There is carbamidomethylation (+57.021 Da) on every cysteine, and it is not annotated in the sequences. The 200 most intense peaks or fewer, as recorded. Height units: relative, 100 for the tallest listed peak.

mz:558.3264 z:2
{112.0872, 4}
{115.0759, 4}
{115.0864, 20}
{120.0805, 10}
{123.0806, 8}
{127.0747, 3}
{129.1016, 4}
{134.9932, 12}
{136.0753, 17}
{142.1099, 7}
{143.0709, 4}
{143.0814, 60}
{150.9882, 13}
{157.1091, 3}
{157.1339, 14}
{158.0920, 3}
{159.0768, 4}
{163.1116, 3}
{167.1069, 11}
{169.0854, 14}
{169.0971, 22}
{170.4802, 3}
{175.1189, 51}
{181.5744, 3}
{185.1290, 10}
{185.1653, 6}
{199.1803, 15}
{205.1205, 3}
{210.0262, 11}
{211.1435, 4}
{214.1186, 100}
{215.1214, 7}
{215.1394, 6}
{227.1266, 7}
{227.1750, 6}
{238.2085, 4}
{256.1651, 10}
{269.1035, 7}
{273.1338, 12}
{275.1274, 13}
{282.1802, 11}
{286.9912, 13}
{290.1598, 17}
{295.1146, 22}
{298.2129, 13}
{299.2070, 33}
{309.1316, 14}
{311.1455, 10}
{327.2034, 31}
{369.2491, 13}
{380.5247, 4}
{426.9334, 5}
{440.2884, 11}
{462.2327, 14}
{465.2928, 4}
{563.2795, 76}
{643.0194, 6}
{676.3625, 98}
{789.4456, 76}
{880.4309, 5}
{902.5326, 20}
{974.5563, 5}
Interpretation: AAALLITATDR 0.99
Modified residues: none
Precursor mass error: +3.2 ppm
Backbone bonds with an ion: 7 of 10
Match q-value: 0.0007
Precursor neutral mass: 1114.638 Da
Stretches of unproven order: A8-D10
Peak labels: imm R-NH3 112.0872, a2 115.0864, b2 143.0814, y1-H2O 157.1091, AL-CO internal 157.1339, y1-NH3 158.0920, y1 175.1189, AL internal 185.1290, LL-CO internal 199.1803, b3 214.1186, b3 isotope 215.1214, IT internal 215.1394, LL internal 227.1750, AAL internal 256.1651, ALL internal 298.2129, a4 299.2070, b4 327.2034, AALL internal 369.2491, b5 440.2884, y4 462.2327, y5 563.2795, y6 676.3625, y7 789.4456, y8 902.5326

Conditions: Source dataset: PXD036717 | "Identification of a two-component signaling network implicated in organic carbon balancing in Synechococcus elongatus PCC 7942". The sample derives from Synechococcus elongatus PCC 7942 = FACHB-805. Proteins were cut into peptides with trypsin. The mass spectrometer used for acquisition was Q Exactive. Fragment peaks have been charge-reduced to 1+ wherever their charge could be determined.